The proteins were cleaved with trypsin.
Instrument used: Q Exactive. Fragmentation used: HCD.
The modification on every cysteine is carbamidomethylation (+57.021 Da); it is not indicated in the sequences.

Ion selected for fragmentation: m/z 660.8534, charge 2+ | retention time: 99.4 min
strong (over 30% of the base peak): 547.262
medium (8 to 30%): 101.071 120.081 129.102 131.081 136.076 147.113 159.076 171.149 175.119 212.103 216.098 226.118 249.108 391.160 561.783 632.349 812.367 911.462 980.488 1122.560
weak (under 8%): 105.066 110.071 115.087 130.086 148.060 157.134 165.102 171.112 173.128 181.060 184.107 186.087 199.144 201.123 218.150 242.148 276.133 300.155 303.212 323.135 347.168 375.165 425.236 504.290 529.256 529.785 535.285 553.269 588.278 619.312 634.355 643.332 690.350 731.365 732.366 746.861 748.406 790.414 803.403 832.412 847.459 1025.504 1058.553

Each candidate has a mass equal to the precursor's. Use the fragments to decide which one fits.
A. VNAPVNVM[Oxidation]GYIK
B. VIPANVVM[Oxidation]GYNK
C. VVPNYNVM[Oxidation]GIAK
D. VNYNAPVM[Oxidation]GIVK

The answer is VVPNYNVM[Oxidation]GIAK, option C.

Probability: 99%
Marked peaks: 129.102 is y1-H2O | 130.086 is y1-NH3 | 136.076 is Imm-Y | 147.113 is y1 | 171.149 is a2 | 199.144 is b2 | 201.123 is y2-NH3 | 218.150 is y2 | 242.148 is int(GIA) | 375.165 is int(PNY) | 529.785 is y10-CH4SO^2+ | 535.285 is y5 | 553.269 is y10-NH3^2+ | 561.783 is y10^2+ | 588.278 is int(PNYNV) | 634.355 is y6 | 731.365 is y7-NH3 | 748.406 is y7 | 911.462 is y8 | 1025.504 is y9 | 1122.560 is y10